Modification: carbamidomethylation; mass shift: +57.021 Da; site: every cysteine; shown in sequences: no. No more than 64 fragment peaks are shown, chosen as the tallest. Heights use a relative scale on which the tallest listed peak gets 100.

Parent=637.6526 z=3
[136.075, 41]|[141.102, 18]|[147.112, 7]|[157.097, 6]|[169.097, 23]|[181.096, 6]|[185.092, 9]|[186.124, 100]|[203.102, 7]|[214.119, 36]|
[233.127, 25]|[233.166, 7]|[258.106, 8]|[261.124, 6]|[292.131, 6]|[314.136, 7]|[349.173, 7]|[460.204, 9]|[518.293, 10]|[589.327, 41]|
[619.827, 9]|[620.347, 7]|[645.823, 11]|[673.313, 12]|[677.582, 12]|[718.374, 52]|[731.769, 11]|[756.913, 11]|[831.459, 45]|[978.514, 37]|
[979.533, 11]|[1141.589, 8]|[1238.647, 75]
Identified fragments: y1 +K = 147.112, y3 +K[GG]E = 518.293, y4 +A = 589.327, y5 +E = 718.374, y6 +I = 831.459, y7 +F = 978.514, y8 +Y = 1141.589, y9 +P = 1238.647, y9++ = 619.827, b2 +NV = 214.119, b6 = 673.313, a2 = 186.124, internal TT-H2O = 185.092, internal TT = 203.102, internal PY-CO = 233.127, internal EQ = 258.106, internal PY = 261.124, internal TTEQ = 460.204, imm(Y) = 136.075
Call: NVTTEQPYFIEAK[GG]EK
Confidence in the match: secure, 99%
Next best: none found
Mods: a diglycine remnant of ubiquitin on K13 | Elemental formula: C85H131N21O29 | Precursor mass error: -3.2 ppm | Backbone bonds with an ion: 9 of 14 | Source protein: Tetratricopeptide repeat protein 21B (Ttc21b, Q0HA38) | Observed mass: 1909.936 Da | Order not shown by the fragments: N1-V2, T3-Q6, K13-E14

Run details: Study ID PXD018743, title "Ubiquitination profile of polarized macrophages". The sample derives from Mus musculus. Recorded for this sample: material: macrophages; treatment: interleukin-4; extract: K-ε-GG ubiquitin remnant peptide enrichment. Peptides were produced with trypsin as the protease. Acquisition: HCD on Q Exactive.